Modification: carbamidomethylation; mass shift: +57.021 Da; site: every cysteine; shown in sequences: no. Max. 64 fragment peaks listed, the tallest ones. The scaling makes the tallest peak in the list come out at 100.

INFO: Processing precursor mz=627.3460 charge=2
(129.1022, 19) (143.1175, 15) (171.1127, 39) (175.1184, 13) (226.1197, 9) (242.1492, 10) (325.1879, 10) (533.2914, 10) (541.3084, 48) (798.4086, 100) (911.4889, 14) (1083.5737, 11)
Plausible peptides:
1. VAATIGAEPAPTR - 99%
Molecular formula: C54H92N16O18; Calculated monoisotopic mass: 1252.6776 Da; Matched intensity: 91%; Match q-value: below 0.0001; Species: Caulobacter vibrioides
Interpreted peaks: 175.12: y(1) +R, 541.31: y(5), 798.41: y(8) +GAE, 911.49: y(9) +I, 1083.57: y(11) +AT, 171.11: b(2) +VA, 242.15: b(3) +A, 533.29: y(11)-18^2, 325.19: b(4)-18, 143.12: a(2)

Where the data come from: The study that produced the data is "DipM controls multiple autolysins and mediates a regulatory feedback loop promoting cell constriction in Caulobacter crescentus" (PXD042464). Derived from Caulobacter vibrioides. The sample: strain: NA1000 derivative; material: cells; extract: anti-FLAG co-immunoprecipitation after formaldehyde crosslinking. Enzyme used for proteolysis: trypsin. Run on Q Exactive Plus, fragmented with HCD.